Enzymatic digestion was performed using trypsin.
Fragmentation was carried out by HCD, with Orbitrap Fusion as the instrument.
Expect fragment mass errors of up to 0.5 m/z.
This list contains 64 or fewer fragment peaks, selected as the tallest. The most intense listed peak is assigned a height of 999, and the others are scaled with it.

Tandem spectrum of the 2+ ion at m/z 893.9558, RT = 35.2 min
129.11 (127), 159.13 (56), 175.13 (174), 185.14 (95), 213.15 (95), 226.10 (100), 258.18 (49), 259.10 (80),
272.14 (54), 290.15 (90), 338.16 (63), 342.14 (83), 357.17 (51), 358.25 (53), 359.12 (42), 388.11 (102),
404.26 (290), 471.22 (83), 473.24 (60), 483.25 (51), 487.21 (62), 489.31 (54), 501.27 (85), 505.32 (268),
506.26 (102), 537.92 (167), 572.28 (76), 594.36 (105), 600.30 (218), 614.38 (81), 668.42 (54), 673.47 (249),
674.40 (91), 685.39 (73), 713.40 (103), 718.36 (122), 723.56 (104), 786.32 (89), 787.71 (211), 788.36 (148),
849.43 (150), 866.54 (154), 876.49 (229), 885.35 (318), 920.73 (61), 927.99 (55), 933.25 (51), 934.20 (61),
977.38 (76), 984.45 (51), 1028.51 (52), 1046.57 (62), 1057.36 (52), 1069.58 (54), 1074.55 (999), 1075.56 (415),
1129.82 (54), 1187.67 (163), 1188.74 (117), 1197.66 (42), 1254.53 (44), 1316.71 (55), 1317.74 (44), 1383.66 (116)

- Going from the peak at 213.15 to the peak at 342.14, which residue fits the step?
  A residue mass of 129.04, that of glutamate (E), matches the observed gap of 128.99.

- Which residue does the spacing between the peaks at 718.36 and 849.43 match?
  Delta = 131.07; match: methionine (M) (residue mass 131.04).

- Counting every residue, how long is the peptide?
  16 residues in total.

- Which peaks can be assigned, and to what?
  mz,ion
175.13,y1
185.14,a2
213.15,b2
258.18,y2-H2O
259.10,y2-NH3
342.14,b3
404.26,y4
471.22,b4
489.31,y9++
501.27,y5-H2O
537.92,y10++
594.36,y11++
600.30,b5
685.39,a6
713.40,b6
718.36,y7
723.56,y13++
788.36,y14++
849.43,y8
885.35,parent-H2O++
977.38,y9
1069.58,b9
1074.55,y10
1075.56,y10 13C
1187.67,y11
1188.74,y11 13C
1197.66,b10
1316.71,y12
1317.74,y12 13C
1383.66,b12

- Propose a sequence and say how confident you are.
  LVEEELPKMQADAGTR (firm, 99%)

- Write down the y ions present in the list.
  y1, y4, y7, y8, y9, y10, y11, y12, y13 and y14.